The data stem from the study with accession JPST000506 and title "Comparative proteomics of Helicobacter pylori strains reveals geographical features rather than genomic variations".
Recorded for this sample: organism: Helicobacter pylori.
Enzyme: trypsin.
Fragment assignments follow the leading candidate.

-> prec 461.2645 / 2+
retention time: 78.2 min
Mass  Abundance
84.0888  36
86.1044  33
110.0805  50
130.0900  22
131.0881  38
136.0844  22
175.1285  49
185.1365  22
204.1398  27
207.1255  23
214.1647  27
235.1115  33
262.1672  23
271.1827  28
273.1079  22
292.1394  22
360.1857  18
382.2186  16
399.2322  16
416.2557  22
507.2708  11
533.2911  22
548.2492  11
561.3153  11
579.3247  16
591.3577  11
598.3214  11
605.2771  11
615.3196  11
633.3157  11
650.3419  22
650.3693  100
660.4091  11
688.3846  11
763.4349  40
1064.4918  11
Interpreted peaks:
- y3, 416.2557
- y4, 579.3247
- y5, 650.3693
- y6, 763.4349
- y3-NH3, 399.2322
- y4-H2O, 561.3153
Leading candidate: SALAYQLR (99%)
Molecular formula: C41H68N12O12
Error: +7.0 ppm
Matched intensity: 24%
Backbone bonds with an ion: 4 of 7
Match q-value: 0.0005
Order not shown by the fragments: S1-A2, Q6-R8